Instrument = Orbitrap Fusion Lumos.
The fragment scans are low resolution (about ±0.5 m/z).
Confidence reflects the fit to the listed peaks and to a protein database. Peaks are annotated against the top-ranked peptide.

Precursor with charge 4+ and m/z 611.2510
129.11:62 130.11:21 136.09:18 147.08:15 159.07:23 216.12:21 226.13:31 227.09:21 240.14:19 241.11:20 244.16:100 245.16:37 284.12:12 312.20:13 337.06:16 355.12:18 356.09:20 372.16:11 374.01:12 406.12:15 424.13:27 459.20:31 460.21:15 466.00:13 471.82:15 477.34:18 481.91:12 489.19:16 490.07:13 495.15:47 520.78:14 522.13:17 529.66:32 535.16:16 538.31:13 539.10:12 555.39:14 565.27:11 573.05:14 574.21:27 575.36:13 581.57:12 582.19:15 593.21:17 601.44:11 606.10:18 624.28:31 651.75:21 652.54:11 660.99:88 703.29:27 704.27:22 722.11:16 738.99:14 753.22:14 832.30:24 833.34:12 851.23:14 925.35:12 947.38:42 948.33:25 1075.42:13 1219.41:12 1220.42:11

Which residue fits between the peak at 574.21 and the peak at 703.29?
A difference of 129.08 is observed; it matches glutamate (E), residue mass 129.04.

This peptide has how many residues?
The peptide has 22 residues.

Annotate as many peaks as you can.
mz,ion
147.08,y1 +K
244.16,y2 +P
372.16,y3 +K
459.20,y4 +S
574.21,y5 +D
703.29,y6 +E
832.30,y7 +E
947.38,y8 +D
1075.42,y9 +Q
538.31,y9^2
1219.41,y11 +GS
660.99,y12^2 +T
738.99,y14^2 +GV
240.14,b2 +(pyro)-QK
522.13,b4 +S(ph)D
593.21,b5 +A
722.11,b6 +E
851.23,b7 +E
129.11,y1-H2O
226.13,y2-H2O
424.13,b4-H3PO4
495.15,b5-H3PO4
624.28,b6-H3PO4
753.22,b7-H3PO4
925.35,y17^2 or b9-H3PO4
575.36,y5 M+1
833.34,y7 M+1
948.33,y8 M+1
1220.42,y11 M+1

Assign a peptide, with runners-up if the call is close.
(pyro)-QKS(ph)DAEEDGVTGSQDEEDSKPK, 0.99

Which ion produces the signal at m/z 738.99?
The identity of the m/z 738.99 peak is y14^2: the last 14 residues (GVTGSQDEEDSKPK), charge 2+.

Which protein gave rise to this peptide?
Calnexin (Canx, P35564), residues 551 to 572.

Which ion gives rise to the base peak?
m/z 244.16 is identified as y2, representing the last 2 residues (PK), charge 1+.

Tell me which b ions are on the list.
b2, b4, b5, b6 and b7.